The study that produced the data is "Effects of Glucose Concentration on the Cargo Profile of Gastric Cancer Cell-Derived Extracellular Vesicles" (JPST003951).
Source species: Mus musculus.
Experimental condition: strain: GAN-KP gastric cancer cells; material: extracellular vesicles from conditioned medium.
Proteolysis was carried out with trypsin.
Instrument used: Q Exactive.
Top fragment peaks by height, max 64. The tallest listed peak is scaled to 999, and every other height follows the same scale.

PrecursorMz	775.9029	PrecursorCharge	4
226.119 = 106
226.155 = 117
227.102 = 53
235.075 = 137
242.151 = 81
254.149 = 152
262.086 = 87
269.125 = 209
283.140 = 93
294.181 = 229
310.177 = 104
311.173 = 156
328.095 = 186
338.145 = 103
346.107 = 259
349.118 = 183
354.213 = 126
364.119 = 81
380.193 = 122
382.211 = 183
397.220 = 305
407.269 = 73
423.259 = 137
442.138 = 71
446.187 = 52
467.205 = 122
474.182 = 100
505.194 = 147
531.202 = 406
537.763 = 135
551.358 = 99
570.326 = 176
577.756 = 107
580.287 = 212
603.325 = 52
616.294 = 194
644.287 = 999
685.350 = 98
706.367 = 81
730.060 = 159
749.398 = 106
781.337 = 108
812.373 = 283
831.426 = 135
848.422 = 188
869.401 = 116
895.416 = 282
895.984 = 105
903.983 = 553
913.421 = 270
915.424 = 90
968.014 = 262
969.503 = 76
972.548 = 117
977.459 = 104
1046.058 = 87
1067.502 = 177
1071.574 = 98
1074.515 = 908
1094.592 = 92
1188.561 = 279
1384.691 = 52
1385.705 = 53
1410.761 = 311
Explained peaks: 310.177 y2; 423.259 y3; 551.358 y4; 1071.574 y8; 1410.761 y11; 903.983 y15^2+; 968.014 y17^2+; 1046.058 y19^2+; 1094.592 y20^2+; 730.060 y20^3+; 474.182 b3; 531.202 b4; 644.287 b5; 812.373 b7; 913.421 b8; 1067.502 b10; 467.205 b4-CH4SO; 580.287 b5-CH4SO; 895.416 b8-H2O; 446.187 a3; 616.294 a5; 226.119 int(GAP); 254.149 int(PGV); 269.125 int(PGN); 283.140 int(GAPG); 311.173 int(PGVG); 382.211 int(PGVGA); 397.220 int(PGNK)
Match: (+42.01)-M(+15.99)FHGIPATPGVGAPGNKPELYEEVKLYK
Posterior probability: 99%
Modifications: acetylation on the N-terminus and oxidation on M1
Chemical formula: C143H218N34O41S
Backbone bonds with an ion: 14 of 27
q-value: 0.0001
Taxon: Mus musculus